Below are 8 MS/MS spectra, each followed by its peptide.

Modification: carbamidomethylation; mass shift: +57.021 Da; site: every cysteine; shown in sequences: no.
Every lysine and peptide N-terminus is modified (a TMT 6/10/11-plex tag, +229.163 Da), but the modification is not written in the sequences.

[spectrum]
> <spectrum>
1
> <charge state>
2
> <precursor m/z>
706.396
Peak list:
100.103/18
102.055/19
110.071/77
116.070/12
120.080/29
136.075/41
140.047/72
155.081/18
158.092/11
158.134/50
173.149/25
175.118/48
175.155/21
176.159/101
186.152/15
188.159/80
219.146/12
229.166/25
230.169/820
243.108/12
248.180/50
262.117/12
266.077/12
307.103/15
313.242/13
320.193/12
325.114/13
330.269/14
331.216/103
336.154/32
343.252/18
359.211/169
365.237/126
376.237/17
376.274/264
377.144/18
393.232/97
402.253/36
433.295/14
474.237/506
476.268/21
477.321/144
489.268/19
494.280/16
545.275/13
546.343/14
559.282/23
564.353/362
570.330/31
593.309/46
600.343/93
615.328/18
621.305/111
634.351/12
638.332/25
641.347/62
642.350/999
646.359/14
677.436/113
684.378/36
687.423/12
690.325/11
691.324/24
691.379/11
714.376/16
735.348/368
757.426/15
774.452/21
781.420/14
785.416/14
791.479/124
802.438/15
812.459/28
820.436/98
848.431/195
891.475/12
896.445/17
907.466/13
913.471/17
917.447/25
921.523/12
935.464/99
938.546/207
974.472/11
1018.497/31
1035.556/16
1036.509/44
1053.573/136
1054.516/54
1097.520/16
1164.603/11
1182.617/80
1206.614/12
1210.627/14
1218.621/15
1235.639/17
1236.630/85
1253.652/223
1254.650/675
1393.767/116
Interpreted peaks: 376.274 -> y1 +K | 477.321 -> y2 +T | 564.353 -> y3 +S | 677.436 -> y4 +I | 791.479 -> y5 +N | 938.546 -> y6 +F | 1053.573 -> y7 +D | 359.211 -> b1 +E | 474.237 -> b2 +D | 621.305 -> b3 +F | 735.348 -> b4 +N | 848.431 -> b5 +I | 935.464 -> b6 +S | 1036.509 -> b7 +T | 546.343 -> y3-18 | 774.452 -> y5-17 | 921.523 -> y6-17 | 1035.556 -> y7-18 | 917.447 -> b6-18 | 1018.497 -> b7-18 | 331.216 -> a1 | 593.309 -> a3 | 820.436 -> a5 | 907.466 -> a6 | 377.144 -> DFN internal | 102.055 -> Imm-E | 120.080 -> Imm-F | 230.169 -> whole tag
Candidate peptides:
- EDFNISTK - 99%
Monoisotopic mass: 1410.7760 Da
Intensity explained: 50%
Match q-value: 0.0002

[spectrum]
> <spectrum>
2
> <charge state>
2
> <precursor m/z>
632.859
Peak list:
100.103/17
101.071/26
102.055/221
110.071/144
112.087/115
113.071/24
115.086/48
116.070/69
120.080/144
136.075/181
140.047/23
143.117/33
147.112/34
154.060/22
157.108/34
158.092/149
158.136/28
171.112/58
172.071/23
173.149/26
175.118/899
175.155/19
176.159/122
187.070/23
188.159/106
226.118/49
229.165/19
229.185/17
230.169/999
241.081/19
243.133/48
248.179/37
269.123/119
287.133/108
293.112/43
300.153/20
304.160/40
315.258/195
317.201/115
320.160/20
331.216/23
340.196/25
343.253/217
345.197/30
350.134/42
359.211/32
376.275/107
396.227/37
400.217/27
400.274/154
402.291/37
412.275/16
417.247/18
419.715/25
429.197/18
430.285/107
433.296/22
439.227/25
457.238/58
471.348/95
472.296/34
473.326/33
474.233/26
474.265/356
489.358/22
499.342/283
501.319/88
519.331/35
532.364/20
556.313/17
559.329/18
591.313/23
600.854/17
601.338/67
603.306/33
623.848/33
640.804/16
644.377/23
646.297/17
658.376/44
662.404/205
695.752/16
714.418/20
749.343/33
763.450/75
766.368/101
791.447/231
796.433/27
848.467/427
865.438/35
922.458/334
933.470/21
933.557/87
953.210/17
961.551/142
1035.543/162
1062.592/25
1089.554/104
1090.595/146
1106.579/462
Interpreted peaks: 175.118 -> y1 +R | 304.160 -> y2 +E | 417.247 -> y3 +L | 474.265 -> y4 +G | 603.306 -> y5 +E | 766.368 -> y6 +Y | 865.438 -> y7 +V | 922.458 -> y8 +G | 343.253 -> b1 +L | 400.274 -> b2 +G | 499.342 -> b3 +V | 662.404 -> b4 +Y | 791.447 -> b5 +E | 848.467 -> b6 +G | 961.551 -> b7 +L | 1090.595 -> b8 +E | 157.108 -> y1-18 | 158.092 -> y1-17 | 287.133 -> y2-17 | 400.217 -> y3-17 | 457.238 -> y4-17 | 749.343 -> y6-17 | 315.258 -> a1 | 471.348 -> a3 | 763.450 -> a5 | 933.557 -> a7 | 1062.592 -> a8 | 623.848 -> p-18^2 | 143.117 -> GL-28 internal | 171.112 -> GL internal | 187.070 -> EG internal | 243.133 -> LE internal | 293.112 -> YE internal | 300.153 -> EGL internal | 320.160 -> GVY internal | 350.134 -> YEG internal | 429.197 -> EGLE internal | 102.055 -> Imm-E | 112.087 -> Imm-R-17 | 136.075 -> Imm-Y | 230.169 -> whole tag
Candidate peptides:
- LGVYEGLER - 99%
Monoisotopic mass: 1263.7026 Da
Intensity explained: 67%
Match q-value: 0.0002

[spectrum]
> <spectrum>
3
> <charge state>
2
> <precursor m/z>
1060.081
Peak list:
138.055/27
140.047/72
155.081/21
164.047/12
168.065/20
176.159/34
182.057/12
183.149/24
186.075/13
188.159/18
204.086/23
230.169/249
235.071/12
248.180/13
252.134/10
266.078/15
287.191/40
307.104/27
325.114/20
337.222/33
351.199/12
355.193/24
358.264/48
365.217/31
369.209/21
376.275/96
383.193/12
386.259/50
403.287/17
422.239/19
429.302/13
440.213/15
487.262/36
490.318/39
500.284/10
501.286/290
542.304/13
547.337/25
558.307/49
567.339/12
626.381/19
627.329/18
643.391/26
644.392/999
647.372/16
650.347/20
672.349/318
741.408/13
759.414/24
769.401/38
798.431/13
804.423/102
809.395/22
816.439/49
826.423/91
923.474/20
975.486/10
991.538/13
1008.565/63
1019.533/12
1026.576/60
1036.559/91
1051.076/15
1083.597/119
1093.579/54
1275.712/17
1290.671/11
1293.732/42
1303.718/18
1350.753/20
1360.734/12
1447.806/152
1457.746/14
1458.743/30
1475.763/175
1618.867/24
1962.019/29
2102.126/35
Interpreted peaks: 376.275 -> y1 +K | 490.318 -> y2 +N | 547.337 -> y3 +G | 644.392 -> y4 +P | 759.414 -> y5 +D | 816.439 -> y6 +G | 1026.576 -> y8 +PL | 1083.597 -> y9 +G | 542.304 -> y9^2 | 1293.732 -> y11 +PI | 647.372 -> y11^2 | 1350.753 -> y12 +G | 1447.806 -> y13 +P | 1618.867 -> y15 +GN | 287.191 -> b1 +G | 386.259 -> b2 +V | 501.286 -> b3 +D | 558.307 -> b4 +G | 672.349 -> b5 +N | 769.401 -> b6 +P | 826.423 -> b7 +G | 923.474 -> b8 +P | 1036.559 -> b9 +I | 1093.579 -> b10 +G | 1303.718 -> b12 +PL | 1360.734 -> b13 +G | 1475.763 -> b14 +D | 626.381 -> y4-18 | 741.408 -> y5-18 | 798.431 -> y6-18 | 1008.565 -> y8-18 | 1275.712 -> y11-18 | 809.395 -> b7-17 | 1019.533 -> b9-17 | 1457.746 -> b14-18 | 1458.743 -> b14-17 | 358.264 -> a2 | 1051.076 -> p-18^2 | 155.081 -> PG internal | 252.134 -> PGP internal | 365.217 -> PGPI internal | 383.193 -> PLGD internal | 422.239 -> PGPIG internal | 230.169 -> whole tag
Candidate peptides:
- GVDGNPGPIGPLGDPGNK - 99%
Monoisotopic mass: 2118.1475 Da
Intensity explained: 82%
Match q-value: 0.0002

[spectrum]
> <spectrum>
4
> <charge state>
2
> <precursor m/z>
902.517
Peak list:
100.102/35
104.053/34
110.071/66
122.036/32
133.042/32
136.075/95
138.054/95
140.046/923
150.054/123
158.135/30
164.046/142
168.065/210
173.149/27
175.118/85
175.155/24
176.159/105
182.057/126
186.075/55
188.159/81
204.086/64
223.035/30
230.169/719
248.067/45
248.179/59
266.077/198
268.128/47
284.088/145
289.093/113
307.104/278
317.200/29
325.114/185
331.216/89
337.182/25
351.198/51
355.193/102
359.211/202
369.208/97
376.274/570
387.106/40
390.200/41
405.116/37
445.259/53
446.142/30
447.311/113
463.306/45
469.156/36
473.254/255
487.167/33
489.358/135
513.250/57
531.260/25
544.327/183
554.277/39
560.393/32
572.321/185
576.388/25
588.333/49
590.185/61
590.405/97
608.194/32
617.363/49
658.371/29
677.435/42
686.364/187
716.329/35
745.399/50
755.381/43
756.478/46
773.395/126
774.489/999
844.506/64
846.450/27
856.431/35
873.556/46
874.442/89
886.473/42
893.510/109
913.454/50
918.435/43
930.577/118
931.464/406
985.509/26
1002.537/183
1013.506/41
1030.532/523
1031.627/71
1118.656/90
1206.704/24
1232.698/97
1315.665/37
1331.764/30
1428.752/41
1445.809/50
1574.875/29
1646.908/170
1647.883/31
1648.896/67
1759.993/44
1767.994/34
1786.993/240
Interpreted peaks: 376.274 -> y1 +K | 489.358 -> y2 +I | 590.405 -> y3 +T | 677.435 -> y4 +S | 774.489 -> y5 +P | 873.556 -> y6 +V | 930.577 -> y7 +G | 1031.627 -> y8 +T | 1118.656 -> y9 +S | 1232.698 -> y10 +N | 1331.764 -> y11 +V | 1445.809 -> y12 +N | 359.211 -> b1 +E | 473.254 -> b2 +N | 572.321 -> b3 +V | 686.364 -> b4 +N | 773.395 -> b5 +S | 874.442 -> b6 +T | 931.464 -> b7 +G | 1030.532 -> b8 +V | 1315.665 -> b11 +PST | 1428.752 -> b12 +I | 756.478 -> y5-18 | 755.381 -> b5-18 | 856.431 -> b6-18 | 913.454 -> b7-18 | 1013.506 -> b8-17 | 331.216 -> a1 | 445.259 -> a2 | 544.327 -> a3 | 658.371 -> a4 | 745.399 -> a5 | 846.450 -> a6 | 1002.537 -> a8 | 893.510 -> p-18^2 | 355.193 -> TGVP internal | 230.169 -> whole tag
Candidate peptides:
- ENVNSTGVPSTIK - 99%
Monoisotopic mass: 1803.0144 Da
Intensity explained: 54%
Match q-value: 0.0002

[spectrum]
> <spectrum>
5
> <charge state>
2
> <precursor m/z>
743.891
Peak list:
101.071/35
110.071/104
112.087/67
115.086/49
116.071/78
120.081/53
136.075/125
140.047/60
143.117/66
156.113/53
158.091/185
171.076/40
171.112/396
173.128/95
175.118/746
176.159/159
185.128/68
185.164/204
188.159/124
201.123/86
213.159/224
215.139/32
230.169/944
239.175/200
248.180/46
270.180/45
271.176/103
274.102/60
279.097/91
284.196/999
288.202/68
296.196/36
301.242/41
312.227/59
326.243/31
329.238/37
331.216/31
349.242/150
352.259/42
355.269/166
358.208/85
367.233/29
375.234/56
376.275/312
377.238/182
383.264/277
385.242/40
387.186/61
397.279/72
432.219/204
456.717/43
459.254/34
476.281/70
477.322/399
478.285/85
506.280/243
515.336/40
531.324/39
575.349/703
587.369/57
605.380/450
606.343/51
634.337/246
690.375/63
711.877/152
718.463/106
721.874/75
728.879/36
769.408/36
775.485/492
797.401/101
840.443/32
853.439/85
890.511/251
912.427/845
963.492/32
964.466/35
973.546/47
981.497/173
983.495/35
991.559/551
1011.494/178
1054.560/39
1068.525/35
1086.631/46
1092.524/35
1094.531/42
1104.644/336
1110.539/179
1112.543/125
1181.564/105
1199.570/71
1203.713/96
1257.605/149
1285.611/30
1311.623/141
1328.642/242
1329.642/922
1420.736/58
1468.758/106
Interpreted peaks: 175.118 -> y1 +R | 288.202 -> y2 +L | 375.234 -> y3 +S | 476.281 -> y4 +T | 575.349 -> y5 +V | 690.375 -> y6 +D | 853.439 -> y7 +Y | 981.497 -> y8 +Q | 1110.539 -> y9 +E | 377.238 -> b1 +F | 506.280 -> b2 +E | 634.337 -> b3 +Q | 797.401 -> b4 +Y | 912.427 -> b5 +D | 1011.494 -> b6 +V | 1112.543 -> b7 +T | 1199.570 -> b8 +S | 158.091 -> y1-17 | 271.176 -> y2-17 | 358.208 -> y3-17 | 459.254 -> y4-17 | 963.492 -> y8-18 | 964.466 -> y8-17 | 1092.524 -> y9-18 | 1094.531 -> b7-18 | 1181.564 -> b8-18 | 349.242 -> a1 | 478.285 -> a2 | 606.343 -> a3 | 769.408 -> a4 | 983.495 -> a6 | 101.071 -> Imm-Q | 112.087 -> Imm-R-17 | 120.081 -> Imm-F | 136.075 -> Imm-Y | 230.169 -> whole tag
Candidate peptides:
- FEQYDVTSLR - 99%
Monoisotopic mass: 1485.7666 Da
Intensity explained: 40%
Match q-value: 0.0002

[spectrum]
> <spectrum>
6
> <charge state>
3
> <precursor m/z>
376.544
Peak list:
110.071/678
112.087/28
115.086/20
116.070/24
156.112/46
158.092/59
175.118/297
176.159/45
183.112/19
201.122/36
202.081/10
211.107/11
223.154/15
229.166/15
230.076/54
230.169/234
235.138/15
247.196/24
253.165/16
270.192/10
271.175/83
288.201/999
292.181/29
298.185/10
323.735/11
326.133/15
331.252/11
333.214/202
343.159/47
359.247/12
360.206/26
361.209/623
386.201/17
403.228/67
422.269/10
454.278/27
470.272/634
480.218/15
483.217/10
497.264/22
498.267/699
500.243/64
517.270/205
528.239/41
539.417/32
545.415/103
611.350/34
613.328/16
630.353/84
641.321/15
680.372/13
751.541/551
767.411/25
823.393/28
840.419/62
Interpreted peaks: 175.118 -> y1 +R | 288.201 -> y2 +I | 403.228 -> y3 +D | 517.270 -> y4 +N | 630.353 -> y5 +L | 767.411 -> y6 +H | 361.209 -> b1 +M | 498.267 -> b2 +H | 611.350 -> b3 +L | 840.419 -> b5 +ND | 158.092 -> y1-17 | 270.192 -> y2-18 | 271.175 -> y2-17 | 386.201 -> y3-17 | 500.243 -> y4-17 | 613.328 -> y5-17 | 823.393 -> b5-17 | 333.214 -> a1 | 470.272 -> a2 | 202.081 -> ND-28 internal | 230.076 -> ND internal | 343.159 -> LND internal | 480.218 -> HLND internal | 110.071 -> Imm-H | 112.087 -> Imm-R-17 | 230.169 -> whole tag
Candidate peptides:
- MHLNDIR - 99%
Monoisotopic mass: 1126.6120 Da
Intensity explained: 81%
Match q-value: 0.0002

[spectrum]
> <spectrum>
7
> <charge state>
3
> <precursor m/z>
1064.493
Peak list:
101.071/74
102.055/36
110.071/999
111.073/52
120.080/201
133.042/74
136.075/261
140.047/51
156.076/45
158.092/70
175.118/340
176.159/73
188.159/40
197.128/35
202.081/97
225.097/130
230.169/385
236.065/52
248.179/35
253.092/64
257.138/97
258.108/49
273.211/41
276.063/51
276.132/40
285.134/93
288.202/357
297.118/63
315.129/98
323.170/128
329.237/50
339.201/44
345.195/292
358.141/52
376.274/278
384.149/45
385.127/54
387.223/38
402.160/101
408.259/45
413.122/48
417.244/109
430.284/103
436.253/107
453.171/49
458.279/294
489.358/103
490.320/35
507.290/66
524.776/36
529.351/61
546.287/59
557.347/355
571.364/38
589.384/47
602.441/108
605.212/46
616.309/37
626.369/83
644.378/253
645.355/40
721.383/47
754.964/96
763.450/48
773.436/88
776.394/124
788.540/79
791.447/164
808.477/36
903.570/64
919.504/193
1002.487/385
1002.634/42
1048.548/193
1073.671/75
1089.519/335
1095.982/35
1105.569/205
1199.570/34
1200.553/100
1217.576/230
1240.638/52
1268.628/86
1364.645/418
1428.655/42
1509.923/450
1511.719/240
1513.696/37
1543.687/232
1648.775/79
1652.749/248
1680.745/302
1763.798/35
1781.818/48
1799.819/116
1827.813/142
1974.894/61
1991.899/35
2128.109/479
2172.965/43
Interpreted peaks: 175.118 -> y1 +R | 288.202 -> y2 +I | 417.244 -> y3 +E | 546.287 -> y4 +E | 645.355 -> y5 +V | 776.394 -> y6 +M | 1002.487 -> y8 +PE | 1089.519 -> y9 +S | 1217.576 -> y10 +Q | 1364.645 -> y11 +F | 1511.719 -> y12 +F | 1648.775 -> y13 +H | 1763.798 -> y14 +D | 345.195 -> b1 +D | 458.279 -> b2 +L | 557.347 -> b3 +V | 644.378 -> b4 +S | 791.447 -> b5 +F | 919.504 -> b6 +Q | 1048.548 -> b7 +E | 1105.569 -> b8 +G | 1268.628 -> b9 +Y | 1428.655 -> b10 +C | 1543.687 -> b11 +D | 1680.745 -> b12 +H | 1827.813 -> b13 +F | 1974.894 -> b14 +F | 158.092 -> y1-17 | 1199.570 -> y10-18 | 1200.553 -> y10-17 | 626.369 -> b4-18 | 773.436 -> b5-18 | 430.284 -> a2 | 529.351 -> a3 | 763.450 -> a5 | 1240.638 -> a9 | 1652.749 -> a12 | 1799.819 -> a13 | 225.097 -> DH-28 internal | 253.092 -> DH internal | 257.138 -> HF-28 internal | 258.108 -> QE internal | 276.063 -> CD internal | 276.132 -> FQ internal | 285.134 -> HF internal | 297.118 -> QEG-18 internal | 315.129 -> QEG internal | 358.141 -> PEM internal | 413.122 -> CDH internal | 101.071 -> Imm-Q | 102.055 -> Imm-E | 110.071 -> Imm-H | 120.080 -> Imm-F | 133.042 -> Imm-C(cam) | 136.075 -> Imm-Y | 230.169 -> whole tag | 111.073 -> Imm-H iso1
Candidate peptides:
- DLVSFQEGYCDHFFQSPEMVEEIR - 99%
Monoisotopic mass: 3190.4579 Da
Intensity explained: 73%
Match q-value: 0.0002

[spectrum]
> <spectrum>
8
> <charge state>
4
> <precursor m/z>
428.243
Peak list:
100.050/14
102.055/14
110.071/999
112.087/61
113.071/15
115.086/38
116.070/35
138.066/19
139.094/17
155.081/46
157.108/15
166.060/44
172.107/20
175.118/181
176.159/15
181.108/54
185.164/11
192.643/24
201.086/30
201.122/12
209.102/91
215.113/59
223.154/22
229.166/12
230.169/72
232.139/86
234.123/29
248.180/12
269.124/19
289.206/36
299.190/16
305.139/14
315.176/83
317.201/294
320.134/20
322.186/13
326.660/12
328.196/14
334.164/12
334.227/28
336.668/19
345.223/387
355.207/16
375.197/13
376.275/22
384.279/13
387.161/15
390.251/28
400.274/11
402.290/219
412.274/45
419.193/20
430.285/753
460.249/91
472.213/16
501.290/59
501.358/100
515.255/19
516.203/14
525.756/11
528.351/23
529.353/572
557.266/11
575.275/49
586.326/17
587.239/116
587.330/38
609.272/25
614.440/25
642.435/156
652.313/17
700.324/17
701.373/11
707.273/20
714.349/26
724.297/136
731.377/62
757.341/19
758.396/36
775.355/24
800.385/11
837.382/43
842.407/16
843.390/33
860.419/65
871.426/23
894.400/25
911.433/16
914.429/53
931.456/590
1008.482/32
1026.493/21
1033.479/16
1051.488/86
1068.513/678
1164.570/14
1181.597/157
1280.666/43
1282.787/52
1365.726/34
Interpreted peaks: 175.118 -> y1 +R | 232.139 -> y2 +G | 345.223 -> y3 +L | 460.249 -> y4 +D | 575.275 -> y5 +D | 731.377 -> y6 +R | 860.419 -> y7 +E | 931.456 -> y8 +A | 1068.513 -> y9 +H | 1181.597 -> y10 +L | 1280.666 -> y11 +V | 317.201 -> b1 +S | 430.285 -> b2 +I | 529.353 -> b3 +V | 642.435 -> b4 +L | 390.251 -> b5^2 +H | 1365.726 -> b10 | 157.108 -> y1-18 | 215.113 -> y2-17 | 328.196 -> y3-17 | 557.266 -> y5-18 | 714.349 -> y6-17 | 842.407 -> y7-18 | 843.390 -> y7-17 | 914.429 -> y8-17 | 1051.488 -> y9-17 | 525.756 -> y9-18^2 | 1164.570 -> y10-17 | 412.274 -> b2-18 | 289.206 -> a1 | 402.290 -> a2 | 501.358 -> a3 | 614.440 -> a4 | 181.108 -> HA-28 internal | 201.086 -> AE internal | 209.102 -> HA internal | 322.186 -> LHA internal | 387.161 -> RDD internal | 472.213 -> AERD internal | 516.203 -> ERDD internal | 102.055 -> Imm-E | 110.071 -> Imm-H | 112.087 -> Imm-R-17 | 230.169 -> whole tag
Candidate peptides:
- SIVLHAERDDLGR - 99%
Monoisotopic mass: 1708.9423 Da
Intensity explained: 81%
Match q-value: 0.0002

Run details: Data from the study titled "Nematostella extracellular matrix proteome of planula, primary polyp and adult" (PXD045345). The biological source of the sample is Nematostella vectensis. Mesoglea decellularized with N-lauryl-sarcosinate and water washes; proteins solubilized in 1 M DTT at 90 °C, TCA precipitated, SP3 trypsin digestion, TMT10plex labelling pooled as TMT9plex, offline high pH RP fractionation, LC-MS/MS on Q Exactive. Proteins were proteolysed with trypsin. The spectra were recorded on Q Exactive.